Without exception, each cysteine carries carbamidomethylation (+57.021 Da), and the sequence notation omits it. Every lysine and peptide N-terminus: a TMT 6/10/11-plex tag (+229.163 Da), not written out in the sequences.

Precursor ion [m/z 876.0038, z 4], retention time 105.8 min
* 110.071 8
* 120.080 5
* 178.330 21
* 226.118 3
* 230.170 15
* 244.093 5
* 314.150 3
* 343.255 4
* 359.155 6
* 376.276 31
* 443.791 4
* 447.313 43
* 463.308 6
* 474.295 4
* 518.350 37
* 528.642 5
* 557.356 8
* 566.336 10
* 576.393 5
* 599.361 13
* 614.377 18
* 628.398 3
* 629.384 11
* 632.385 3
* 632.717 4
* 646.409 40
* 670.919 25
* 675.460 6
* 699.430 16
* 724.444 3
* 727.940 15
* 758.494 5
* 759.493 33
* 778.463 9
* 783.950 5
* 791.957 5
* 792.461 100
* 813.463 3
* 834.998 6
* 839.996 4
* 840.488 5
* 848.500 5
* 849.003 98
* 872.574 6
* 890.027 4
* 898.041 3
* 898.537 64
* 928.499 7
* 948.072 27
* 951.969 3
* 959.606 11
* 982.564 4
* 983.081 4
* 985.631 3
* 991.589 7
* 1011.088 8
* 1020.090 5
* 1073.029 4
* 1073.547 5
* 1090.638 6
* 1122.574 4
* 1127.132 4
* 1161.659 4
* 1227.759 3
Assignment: VKAEVQNLGGELVVSGVDSAMSLIQAAK
Confidence: secure, 99%
Molecular formula: C145[13C]12H269N36[15N]3O47S
Share of listed intensity explained: 78%
Residues the ladder does not order: V1-E4, V5-Q6, V17-M21
Peak labels: 376.276 y1 | 447.313 y2 | 518.350 y3 | 646.409 y4 | 759.493 y5 | 872.574 y6 | 959.606 y7 | 443.791 b4++ | 557.356 b6++ | 614.377 b7++ | 670.919 b8++ | 699.430 b9++ | 727.940 b10++ | 792.461 b11++ | 849.003 b12++ | 898.537 b13++ | 948.072 b14++ | 991.589 b15++ | 1020.090 b16++ | 628.398 y4-H2O | 629.384 y4-NH3 | 783.950 b11-NH3++ | 839.996 b12-H2O++ | 840.488 b12-NH3++ | 890.027 b13-NH3++ | 983.081 b15-NH3++ | 1011.088 b16-H2O++ | 1161.659 b19-H2O++ | 244.093 internal GGE | 359.155 internal SGVD | 230.170 cleaved tag

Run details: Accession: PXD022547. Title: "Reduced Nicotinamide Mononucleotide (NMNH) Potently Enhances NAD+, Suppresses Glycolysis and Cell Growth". The specimen is from Homo sapiens. Conditions of this sample: material: cultured cells. Enzymatic digestion was performed using trypsin. Note that the data were acquired on Orbitrap Fusion Lumos with HCD fragmentation.